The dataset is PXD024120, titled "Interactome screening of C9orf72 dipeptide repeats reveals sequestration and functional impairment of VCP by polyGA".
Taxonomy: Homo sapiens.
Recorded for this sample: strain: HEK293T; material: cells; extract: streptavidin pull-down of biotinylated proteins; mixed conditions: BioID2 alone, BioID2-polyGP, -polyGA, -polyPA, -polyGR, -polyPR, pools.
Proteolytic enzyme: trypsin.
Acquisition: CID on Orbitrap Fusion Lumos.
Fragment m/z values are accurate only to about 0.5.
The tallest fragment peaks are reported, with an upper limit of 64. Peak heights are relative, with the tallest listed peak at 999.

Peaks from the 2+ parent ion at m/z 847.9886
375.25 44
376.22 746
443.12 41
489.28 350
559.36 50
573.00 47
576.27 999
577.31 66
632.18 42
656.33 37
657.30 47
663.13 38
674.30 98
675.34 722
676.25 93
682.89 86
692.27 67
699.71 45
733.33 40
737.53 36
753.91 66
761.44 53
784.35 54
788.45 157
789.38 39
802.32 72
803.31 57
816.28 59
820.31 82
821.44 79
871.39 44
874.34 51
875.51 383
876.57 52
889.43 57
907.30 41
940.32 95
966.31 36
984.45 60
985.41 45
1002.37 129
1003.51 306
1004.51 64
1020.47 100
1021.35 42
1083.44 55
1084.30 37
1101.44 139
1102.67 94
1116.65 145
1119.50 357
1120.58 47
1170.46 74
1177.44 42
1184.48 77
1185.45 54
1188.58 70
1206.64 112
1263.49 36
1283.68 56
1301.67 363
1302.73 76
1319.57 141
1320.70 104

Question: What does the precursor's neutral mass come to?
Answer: Multiplying (m/z − 1.00728) by 2 gives a neutral mass of 1693.963 Da.

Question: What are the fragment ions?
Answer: 376.22 y(1) +K[+229.1629], 489.28 y(2) +I, 576.27 y(3) +S, 675.34 y(4) +V, 788.45 y(5) +L, 875.51 y(6) +S, 1003.51 y(7) +Q, 1116.65 y(8) +L, 1320.70 y(10) +GF, 753.91 y(11)++ +W, 692.27 b(6), 820.31 b(7) +Q, 907.30 b(8) +S, 1020.47 b(9) +L, 1119.50 b(10) +V, 1206.64 b(11) +S, 1319.57 b(12) +I, 657.30 y(4)-H2O, 674.30 b(6)-H2O, 802.32 b(7)-H2O, 889.43 b(8)-H2O, 1002.37 b(9)-H2O, 1101.44 b(10)-H2O, 1188.58 b(11)-H2O, 1301.67 b(12)-H2O, 577.31 y(3) M+1, 676.25 y(4) M+1, 789.38 y(5) M+1, 876.57 y(6) M+1, 1004.51 y(7) M+1, 1021.35 b(9) M+1, 1120.58 b(10) M+1

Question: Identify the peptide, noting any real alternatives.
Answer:
- TSWGFLQSLVSIK[+229.1629] (99%)

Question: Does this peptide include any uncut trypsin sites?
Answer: No site was missed.

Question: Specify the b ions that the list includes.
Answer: b6, b7, b8, b9, b10, b11 and b12.